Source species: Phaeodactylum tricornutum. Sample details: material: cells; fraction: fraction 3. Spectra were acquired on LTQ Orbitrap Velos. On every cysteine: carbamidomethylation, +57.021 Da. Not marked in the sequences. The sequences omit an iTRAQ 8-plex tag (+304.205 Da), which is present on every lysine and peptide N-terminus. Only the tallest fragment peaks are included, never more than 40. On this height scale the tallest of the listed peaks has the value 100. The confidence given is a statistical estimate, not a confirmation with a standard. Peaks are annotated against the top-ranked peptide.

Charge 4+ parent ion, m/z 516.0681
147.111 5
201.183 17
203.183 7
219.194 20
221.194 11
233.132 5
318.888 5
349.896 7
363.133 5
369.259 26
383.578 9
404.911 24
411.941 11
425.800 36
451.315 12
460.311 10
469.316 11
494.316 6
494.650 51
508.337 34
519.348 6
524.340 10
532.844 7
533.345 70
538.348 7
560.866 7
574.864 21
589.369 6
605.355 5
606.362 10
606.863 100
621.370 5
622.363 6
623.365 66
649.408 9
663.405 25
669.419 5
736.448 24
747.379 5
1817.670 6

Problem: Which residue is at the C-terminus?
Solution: K, lysine.

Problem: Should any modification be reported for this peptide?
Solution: Modified: yes (oxidation on M5).

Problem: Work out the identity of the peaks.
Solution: y1 = 451.315, y2 = 508.337, y3 = 623.365, y4 = 736.448, b1^2 = 369.259, b2^2 = 425.800, b3^2 = 469.316, b4^2 = 533.345, b5^2 = 606.863, b6^2 = 663.405, y3-18 = 605.355, b3-18^2 = 460.311, b4-18^2 = 524.340, internal-SQM[Oxidation] = 363.133

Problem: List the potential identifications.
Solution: KLSQM[Oxidation]ILDGK (confident)

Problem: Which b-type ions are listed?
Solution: b1, b2, b3, b4, b5 and b6.

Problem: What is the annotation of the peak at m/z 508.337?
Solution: m/z 508.337 corresponds to y2, i.e. the last 2 residues (GK), charge 1+.

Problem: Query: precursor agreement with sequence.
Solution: Computed m/z 516.0681, giving +0.1 ppm error.

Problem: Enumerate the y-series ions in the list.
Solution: y1, y2, y3 and y4.